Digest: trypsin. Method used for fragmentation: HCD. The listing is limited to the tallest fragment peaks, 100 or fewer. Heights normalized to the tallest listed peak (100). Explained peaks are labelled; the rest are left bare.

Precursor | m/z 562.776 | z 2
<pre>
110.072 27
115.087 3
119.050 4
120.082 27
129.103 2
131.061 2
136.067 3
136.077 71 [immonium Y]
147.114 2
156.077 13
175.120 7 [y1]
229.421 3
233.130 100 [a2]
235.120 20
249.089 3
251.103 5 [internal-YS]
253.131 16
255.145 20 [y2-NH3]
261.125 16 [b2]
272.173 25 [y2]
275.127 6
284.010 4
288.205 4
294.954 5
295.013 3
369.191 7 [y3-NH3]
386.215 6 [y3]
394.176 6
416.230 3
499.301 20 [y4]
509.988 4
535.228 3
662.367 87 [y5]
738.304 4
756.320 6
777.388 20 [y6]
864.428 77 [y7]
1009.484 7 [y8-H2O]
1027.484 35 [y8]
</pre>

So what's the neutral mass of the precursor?
Subtract 1.00728 from the m/z and multiply the result by 2: 1123.537 Da.

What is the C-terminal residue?
Arginine (R).

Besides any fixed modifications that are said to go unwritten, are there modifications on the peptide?
No, none to report.

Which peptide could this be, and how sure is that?
1. PYSDYLNPR (99%)

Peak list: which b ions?
b2.

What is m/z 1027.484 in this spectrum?
Assignment for m/z 1027.484: y8, i.e. the last 8 residues (YSDYLNPR), charge 1+.